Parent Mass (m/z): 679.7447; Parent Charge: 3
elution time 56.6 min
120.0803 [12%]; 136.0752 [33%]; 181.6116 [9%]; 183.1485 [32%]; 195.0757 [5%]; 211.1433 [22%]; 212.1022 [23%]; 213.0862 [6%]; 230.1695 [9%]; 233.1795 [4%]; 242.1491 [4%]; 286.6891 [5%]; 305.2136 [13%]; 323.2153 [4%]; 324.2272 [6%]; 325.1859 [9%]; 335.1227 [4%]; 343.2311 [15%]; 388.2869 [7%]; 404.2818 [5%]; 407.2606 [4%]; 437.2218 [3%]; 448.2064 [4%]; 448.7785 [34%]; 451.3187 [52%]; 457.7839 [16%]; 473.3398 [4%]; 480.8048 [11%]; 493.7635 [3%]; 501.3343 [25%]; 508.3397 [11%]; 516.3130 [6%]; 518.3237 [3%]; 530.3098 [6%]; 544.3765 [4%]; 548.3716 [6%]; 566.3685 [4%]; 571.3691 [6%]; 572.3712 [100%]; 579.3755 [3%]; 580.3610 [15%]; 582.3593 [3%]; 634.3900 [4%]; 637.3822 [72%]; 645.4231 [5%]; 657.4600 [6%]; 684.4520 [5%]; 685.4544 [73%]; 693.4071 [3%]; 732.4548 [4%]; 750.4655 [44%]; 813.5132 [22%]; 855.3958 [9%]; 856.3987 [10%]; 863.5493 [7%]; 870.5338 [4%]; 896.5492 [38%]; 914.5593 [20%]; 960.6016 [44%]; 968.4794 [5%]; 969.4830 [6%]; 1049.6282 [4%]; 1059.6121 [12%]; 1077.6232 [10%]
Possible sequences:
#1 (+304.21)-PVAIQTYPILGEK(+304.21): confident, 99%
Mass error: -2.2 ppm | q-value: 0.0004 | Protein match: U3 small nucleolar RNA-associated protein 15 homolog (UTP15, Q8TED0) | Location: 6-18 | Measured neutral mass: 2036.212 Da
Fragment assignments:
Y immonium	136.0752
int PI-CO	183.1485
int PI	211.1433
int IQ	242.1491
tag ion	305.2136
int PIL	324.2272
y1+	451.3187
a2+	473.3398
y6++	480.8048
b2+	501.3343
a3+	544.3765
b3+	572.3712
y2+	580.3610
y3+	637.3822
a4+	657.4600
b4+	685.4544
y4-H2O+	732.4548
y4+	750.4655
b5+	813.5132
y5+	863.5493
b6-H2O+	896.5492
b6+	914.5593
y6+	960.6016
a7+	1049.6282
b7-H2O+	1059.6121
b7+	1077.6232

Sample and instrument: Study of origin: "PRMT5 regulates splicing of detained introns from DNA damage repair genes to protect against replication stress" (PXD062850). Species: Homo sapiens. Recorded for this sample: material: Merkel cell carcinoma cells. The proteins had been digested by trypsin. Note that the data were acquired on Orbitrap Eclipse with HCD fragmentation.